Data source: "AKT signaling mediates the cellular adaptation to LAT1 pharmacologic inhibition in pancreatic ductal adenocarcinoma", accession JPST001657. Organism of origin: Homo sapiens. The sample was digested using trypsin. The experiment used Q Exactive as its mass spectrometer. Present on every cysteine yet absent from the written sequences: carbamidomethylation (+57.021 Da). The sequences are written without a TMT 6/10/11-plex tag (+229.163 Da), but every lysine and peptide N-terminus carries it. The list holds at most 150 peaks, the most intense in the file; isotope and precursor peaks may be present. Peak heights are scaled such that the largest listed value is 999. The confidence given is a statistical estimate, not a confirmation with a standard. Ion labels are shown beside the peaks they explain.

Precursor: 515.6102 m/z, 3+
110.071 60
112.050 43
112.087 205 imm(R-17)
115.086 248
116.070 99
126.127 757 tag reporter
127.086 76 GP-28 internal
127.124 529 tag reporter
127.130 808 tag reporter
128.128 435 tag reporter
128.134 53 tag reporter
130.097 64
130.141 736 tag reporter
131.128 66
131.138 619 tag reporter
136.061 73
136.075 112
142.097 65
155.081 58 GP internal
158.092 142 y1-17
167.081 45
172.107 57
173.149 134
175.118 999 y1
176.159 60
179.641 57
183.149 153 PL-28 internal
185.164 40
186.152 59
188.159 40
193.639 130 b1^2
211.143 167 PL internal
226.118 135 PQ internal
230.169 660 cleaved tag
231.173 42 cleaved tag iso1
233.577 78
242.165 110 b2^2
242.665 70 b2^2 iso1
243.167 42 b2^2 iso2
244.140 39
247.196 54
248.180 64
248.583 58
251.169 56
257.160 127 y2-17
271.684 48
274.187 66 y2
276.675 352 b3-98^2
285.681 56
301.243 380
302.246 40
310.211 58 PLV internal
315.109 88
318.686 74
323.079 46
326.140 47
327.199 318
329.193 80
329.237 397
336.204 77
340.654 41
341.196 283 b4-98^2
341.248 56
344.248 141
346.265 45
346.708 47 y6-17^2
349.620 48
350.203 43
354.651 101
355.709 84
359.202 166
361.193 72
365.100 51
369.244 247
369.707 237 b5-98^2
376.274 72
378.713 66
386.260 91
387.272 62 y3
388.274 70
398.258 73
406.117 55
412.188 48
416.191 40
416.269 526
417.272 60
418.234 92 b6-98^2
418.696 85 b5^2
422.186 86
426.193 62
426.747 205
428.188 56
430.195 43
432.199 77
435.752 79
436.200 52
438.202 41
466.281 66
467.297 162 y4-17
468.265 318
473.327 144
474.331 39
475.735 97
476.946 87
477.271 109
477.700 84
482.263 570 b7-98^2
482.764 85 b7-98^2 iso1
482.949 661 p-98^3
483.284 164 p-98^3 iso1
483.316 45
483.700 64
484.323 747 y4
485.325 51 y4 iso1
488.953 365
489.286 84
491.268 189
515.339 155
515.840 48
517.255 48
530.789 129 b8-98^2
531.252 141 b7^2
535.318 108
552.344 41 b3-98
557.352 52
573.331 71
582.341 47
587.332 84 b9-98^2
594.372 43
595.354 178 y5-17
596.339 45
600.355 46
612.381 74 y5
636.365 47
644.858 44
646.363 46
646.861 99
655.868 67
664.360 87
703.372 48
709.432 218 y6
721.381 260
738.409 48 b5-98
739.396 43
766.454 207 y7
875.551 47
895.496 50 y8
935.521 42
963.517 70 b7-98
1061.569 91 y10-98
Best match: RPS[Phospho]EGPQPLVR
Confidence: confident, 99%
Mods: phosphorylation on S3 | Molecular formula: C61[13C]4H111N19[15N]O21P | Error: +0.8 ppm | Share of listed intensity explained: 56% | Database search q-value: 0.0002 | Source protein: Calmodulin-regulated spectrin-associated protein 1 (CAMSAP1, Q5T5Y3) | Taxon: Homo sapiens | Residues whose order the peaks leave open: none